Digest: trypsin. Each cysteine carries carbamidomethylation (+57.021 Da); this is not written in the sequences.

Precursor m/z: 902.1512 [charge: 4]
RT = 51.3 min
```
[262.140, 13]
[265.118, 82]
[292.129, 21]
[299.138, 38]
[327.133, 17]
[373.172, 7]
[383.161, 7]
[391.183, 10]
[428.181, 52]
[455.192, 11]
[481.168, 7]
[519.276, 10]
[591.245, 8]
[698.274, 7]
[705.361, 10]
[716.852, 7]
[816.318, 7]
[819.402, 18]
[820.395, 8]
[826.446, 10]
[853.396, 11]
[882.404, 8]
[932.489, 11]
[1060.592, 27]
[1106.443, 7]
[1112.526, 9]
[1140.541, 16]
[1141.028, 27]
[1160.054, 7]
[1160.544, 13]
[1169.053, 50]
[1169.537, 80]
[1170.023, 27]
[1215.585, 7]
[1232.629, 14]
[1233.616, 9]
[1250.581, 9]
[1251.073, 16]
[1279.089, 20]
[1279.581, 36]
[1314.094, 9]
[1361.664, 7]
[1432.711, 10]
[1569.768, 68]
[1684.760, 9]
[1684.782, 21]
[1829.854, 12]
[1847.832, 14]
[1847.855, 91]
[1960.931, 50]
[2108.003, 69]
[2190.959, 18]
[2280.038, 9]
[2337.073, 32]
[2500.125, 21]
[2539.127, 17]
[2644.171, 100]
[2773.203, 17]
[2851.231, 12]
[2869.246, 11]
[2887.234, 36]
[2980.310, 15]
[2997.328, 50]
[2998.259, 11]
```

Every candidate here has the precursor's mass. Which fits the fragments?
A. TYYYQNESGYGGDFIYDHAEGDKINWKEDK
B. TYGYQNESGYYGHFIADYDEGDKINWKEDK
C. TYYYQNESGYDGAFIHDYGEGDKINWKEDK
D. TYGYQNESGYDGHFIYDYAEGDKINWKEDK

A

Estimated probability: 99%
Labelled peaks:
y2: 262.14
y3: 391.18
y4: 519.28
y5: 705.36
y6: 819.40
y7: 932.49
y8: 1060.59
y10: 1232.63
y11: 1361.66
y12: 1432.71
y12²⁺: 716.85
y13: 1569.77
y14: 1684.78
y15: 1847.86
y16: 1960.93
y17: 2108.00
y19: 2280.04
y19²⁺: 1140.54
y20: 2337.07
y20²⁺: 1169.05
y21: 2500.13
y21²⁺: 1250.58
y22²⁺: 1279.09
y23: 2644.17
y24: 2773.20
y25: 2887.23
b2: 265.12
b3: 428.18
b4: 591.25
b9: 1106.44
y3-H2O: 373.17
y10-NH3: 1215.59
y15-H2O: 1829.85
y20-H2O²⁺: 1160.05
y20-NH3²⁺: 1160.54
y22-H2O: 2539.13
y23-NH3²⁺: 1314.09
y25-H2O: 2869.25
y26-H2O: 2997.33
y26-NH3: 2998.26
b6-NH3: 816.32
YQ internal: 292.13
YY-CO internal: 299.14
YY internal: 327.13
YYQ internal: 455.19
y21²⁺+i: 1251.07
y22²⁺+i: 1279.58